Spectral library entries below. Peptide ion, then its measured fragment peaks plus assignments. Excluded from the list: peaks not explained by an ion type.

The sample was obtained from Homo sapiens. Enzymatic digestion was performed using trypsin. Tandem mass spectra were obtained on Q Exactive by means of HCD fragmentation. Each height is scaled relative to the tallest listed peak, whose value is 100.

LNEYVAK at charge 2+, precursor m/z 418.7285
72.081[35] [imm. V] 84.045[6] [imm. E-H2O] 84.081[14] [imm. K-NH3] 86.097[100] [imm. L/I] 87.056[2] [imm. N] 102.055[9] [imm. E] 129.102[17] [y1-H2O] 130.086[8] [y1-NH3]
136.075[12] [imm. Y] 147.112[13] [y1] 200.139[2] [a2] 201.122[7] [y2-NH3] 218.149[5] [y2] 228.133[2] [b2] 317.217[3] [y3] 407.156[4] [internal NEY]
Confidence: probable, 90%

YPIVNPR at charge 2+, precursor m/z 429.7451
70.066[48] [imm. P] 72.081[25] [imm. V] 86.097[100] [imm. L/I] 87.055[4] [imm. N] 136.075[31] [imm. Y] 175.118[7] [y1] 183.148[23] [internal PI-CO] 211.144[8] [internal PI]
233.128[5] [a2] 255.144[7] [y2-NH3] 261.123[4] [b2] 272.170[6] [y2] 348.212[14] [y6++] 369.185[3] [y3-NH3] 386.211[4] [y3] 485.281[28] [y4]
598.364[21] [y5] 695.416[9] [y6]
Confidence: secure, 99%

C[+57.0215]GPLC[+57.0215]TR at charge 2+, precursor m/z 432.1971
70.066[73] [imm. P] 74.060[5] [imm. T] 86.097[100] [imm. L/I] 112.087[4] [imm. R-NH3] 127.086[8] [internal GP-CO] 133.042[51] [a1] 155.081[7] [internal GP] 175.118[29] [y1]
183.148[23] [internal PL-CO] 190.063[19] [a2] 200.047[5] [b2-H2O] 211.143[7] [internal PL] 218.058[18] [b2] 276.165[12] [y2] 315.110[9] [b3] 323.669[25] [y5++]
419.169[6] [y3-NH3] 436.195[39] [y3] 549.278[34] [y4] 629.305[4] [y5-NH3] 646.330[43] [y5] 703.351[22] [y6]
Confidence: secure, 99%